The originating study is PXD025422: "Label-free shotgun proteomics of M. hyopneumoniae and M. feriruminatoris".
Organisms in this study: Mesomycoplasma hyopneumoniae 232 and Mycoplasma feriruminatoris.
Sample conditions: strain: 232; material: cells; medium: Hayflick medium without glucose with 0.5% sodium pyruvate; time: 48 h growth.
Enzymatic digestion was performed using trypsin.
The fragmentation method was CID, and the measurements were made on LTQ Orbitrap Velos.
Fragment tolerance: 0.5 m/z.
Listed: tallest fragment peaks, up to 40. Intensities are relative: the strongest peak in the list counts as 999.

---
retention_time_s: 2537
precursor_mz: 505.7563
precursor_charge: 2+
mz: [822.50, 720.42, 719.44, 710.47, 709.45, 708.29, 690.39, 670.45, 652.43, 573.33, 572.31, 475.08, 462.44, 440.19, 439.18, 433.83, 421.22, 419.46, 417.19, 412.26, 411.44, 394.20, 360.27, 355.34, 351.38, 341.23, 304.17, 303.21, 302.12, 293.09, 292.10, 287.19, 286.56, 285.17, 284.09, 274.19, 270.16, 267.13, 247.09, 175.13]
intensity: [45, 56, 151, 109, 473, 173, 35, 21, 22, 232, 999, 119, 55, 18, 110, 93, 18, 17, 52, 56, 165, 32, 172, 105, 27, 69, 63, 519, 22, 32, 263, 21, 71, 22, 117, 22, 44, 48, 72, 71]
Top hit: SGFFPGDKR
Probability: 99%
Mods: none
Molecular formula: C46H67N13O13
Calculated mass: 1009.4981 Da
Share of listed intensity explained: 66%
Bonds covered: 7 of 8
From protein: Protein p97 cilium adhesin (P97, Q601L9)
Fragment ions: 175.13 y1; 274.19 b3-H2O; 286.56 y5²⁺; 292.10 b3; 303.21 y2; 360.27 y6²⁺; 421.22 b4-H2O; 433.83 y7²⁺; 439.18 b4; 440.19 b4+i; 462.44 y8²⁺; 475.08 y4; 572.31 y5; 573.33 y5+i; 690.39 b7-H2O; 708.29 b7; 719.44 y6; 720.42 y6+i